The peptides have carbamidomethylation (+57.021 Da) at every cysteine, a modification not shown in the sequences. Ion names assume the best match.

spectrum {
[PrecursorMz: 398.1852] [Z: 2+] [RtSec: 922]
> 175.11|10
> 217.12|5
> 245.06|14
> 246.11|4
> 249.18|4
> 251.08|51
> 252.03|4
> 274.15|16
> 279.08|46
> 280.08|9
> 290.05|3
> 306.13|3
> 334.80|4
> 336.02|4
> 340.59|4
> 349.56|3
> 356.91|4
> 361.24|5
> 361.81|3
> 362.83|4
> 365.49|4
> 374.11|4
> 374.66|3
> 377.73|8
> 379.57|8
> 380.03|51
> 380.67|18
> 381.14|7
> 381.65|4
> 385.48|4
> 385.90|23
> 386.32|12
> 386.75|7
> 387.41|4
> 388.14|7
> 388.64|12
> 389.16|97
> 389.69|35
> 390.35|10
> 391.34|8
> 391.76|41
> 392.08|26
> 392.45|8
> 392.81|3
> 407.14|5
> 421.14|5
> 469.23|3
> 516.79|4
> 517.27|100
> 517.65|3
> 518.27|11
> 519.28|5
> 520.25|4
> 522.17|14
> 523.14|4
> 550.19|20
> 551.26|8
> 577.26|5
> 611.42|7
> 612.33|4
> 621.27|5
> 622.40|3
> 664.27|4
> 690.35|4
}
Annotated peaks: y(1) = 175.11, b(3) = 274.15, precursor-18^2+ = 389.16, b(4) = 421.14, y(4) = 522.17, y(4) isotope = 523.14, b(5) = 550.19, b(5) isotope = 551.26, b(6) = 621.27
Call: EGSFEAR
P(correct): 40%
Lower-ranked matches: EDSAFAR, probability 35%; anything else, probability 25%
Different peptides fit this precursor.
Precursor neutral mass: 794.356 Da

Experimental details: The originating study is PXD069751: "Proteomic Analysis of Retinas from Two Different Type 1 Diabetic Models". In terms of species, the sample is from Mus musculus. Sample details: material: retina. Digested with trypsin. The peptide ions were fragmented by CID; the mass spectrometer was Orbitrap Eclipse. Low-resolution MS/MS; allow 0.5 m/z on fragment masses.